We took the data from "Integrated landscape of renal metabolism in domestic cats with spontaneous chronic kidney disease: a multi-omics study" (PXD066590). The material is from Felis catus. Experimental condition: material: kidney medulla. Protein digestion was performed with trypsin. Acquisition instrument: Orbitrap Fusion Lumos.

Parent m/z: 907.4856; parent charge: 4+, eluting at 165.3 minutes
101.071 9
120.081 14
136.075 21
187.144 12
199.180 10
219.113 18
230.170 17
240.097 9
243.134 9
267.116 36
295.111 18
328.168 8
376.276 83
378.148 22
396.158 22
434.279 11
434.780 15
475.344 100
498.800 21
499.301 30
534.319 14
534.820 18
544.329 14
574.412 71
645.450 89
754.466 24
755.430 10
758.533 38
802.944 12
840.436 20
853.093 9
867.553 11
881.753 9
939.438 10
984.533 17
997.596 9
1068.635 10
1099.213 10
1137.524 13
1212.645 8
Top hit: YMTISGFQIEETIDRETSGNLEQLLLAVVK[+229.1629]
Conf.: tentative, 60%
Neutral mass: 3625.913 Da
Peaks accounted for:
  475.344 y2
  645.450 y4
  376.276 y1
  574.412 y3
  758.533 y5
  267.116 a2
  396.158 b3
  378.148 b3-H2O
  136.075 immonium Y
  295.111 b2
  230.170 cleaved tag
  120.081 immonium F
  101.071 immonium Q
  243.134 internal IE